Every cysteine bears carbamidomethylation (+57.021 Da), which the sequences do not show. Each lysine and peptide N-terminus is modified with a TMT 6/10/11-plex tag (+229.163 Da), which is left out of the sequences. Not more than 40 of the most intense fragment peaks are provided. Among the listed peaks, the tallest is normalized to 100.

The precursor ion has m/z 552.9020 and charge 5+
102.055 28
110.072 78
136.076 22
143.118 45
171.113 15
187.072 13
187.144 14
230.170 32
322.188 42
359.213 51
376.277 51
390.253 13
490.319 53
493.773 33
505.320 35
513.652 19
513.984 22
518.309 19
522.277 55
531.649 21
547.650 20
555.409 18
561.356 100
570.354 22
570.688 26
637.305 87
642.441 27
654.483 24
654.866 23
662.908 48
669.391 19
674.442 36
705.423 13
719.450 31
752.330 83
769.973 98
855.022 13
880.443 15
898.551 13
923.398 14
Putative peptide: EYDDNGEGITIFRPLHLANK
Estimated confidence: 99%
Molecular formula: C118[13C]8H196N30[15N]2O37; Calculated mass: 2759.4648 Da; Bonds covered: 13 of 19; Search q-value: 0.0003; Measured neutral mass: 2759.474 Da; Residues the ladder does not order: N5-G6, G8-I9, F12-H16
Peaks accounted for:
102.055 → imm(E)
110.072 → imm(H)
136.076 → imm(Y)
143.118 → internal GI-CO
171.113 → internal GI
187.072 → internal GE
230.170 → whole tag
322.188 → internal HLA
359.213 → b1
376.277 → y1
490.319 → y2
513.652 → y11 3+
513.984 → y11 3+ M+1
518.309 → internal TIFR
522.277 → b2
561.356 → y3
570.354 → y13 3+
570.688 → y13 3+ M+1
637.305 → b3
662.908 → y9 2+
674.442 → y4
719.450 → y10 2+
752.330 → b4
769.973 → y11 2+
855.022 → y13 2+
923.398 → b6

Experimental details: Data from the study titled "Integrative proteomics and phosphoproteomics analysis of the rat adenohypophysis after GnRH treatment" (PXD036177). The sample originates from Rattus norvegicus. Sample details: material: adenohypophysis; multiplexed conditions: negative control and GnRH (gonadorelin) treated. Digestion of the proteins employed trypsin. Fragmentation: HCD; instrument: Q Exactive HF.